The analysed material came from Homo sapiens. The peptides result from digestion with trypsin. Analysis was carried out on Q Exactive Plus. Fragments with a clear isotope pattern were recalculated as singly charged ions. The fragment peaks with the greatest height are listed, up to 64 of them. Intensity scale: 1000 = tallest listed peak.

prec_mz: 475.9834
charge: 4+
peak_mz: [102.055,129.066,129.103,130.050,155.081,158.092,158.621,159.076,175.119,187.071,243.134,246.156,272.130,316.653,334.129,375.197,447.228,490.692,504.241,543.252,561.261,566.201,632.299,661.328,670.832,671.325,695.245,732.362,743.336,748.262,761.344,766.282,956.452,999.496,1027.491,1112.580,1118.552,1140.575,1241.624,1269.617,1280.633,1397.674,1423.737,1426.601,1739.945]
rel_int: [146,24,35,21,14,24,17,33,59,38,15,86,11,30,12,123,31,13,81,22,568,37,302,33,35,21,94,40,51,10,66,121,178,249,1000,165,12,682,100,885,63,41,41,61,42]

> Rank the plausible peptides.
RRQEEEAGALEAGEEAR
Est. probability: 0.99

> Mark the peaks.
1027.491 -> b9+; 1269.617 -> b11+; 1140.575 -> b10+; 561.261 -> y5+; 632.299 -> y6+; 999.496 -> a9+; 956.452 -> b8+; 1112.580 -> a10+; 102.055 -> imm(E); 375.197 -> y3+; 1241.624 -> a11+; 246.156 -> y2+; 504.241 -> y4+; 761.344 -> y7+; 175.119 -> y1+; 743.336 -> y7-H2O+; 1397.674 -> b13+; 187.071 -> internal GE; 670.832 -> b12++; 159.076 -> internal GE-CO; 316.653 -> y6++; 129.066 -> internal AG; 158.092 -> y1-NH3+; 543.252 -> y5-H2O+; 243.134 -> internal LE; 272.130 -> y5-H2O++

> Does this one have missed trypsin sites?
2, namely after R1 and R2.

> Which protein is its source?
Myosin-14 (MYH14, Q7Z406), residues 1395 to 1411.

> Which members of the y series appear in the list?
y1, y2, y3, y4, y5, y6 and y7.

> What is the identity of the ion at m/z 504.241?
Identity of m/z 504.241: y4+ - the last 4 residues (EEAR), charge 1+.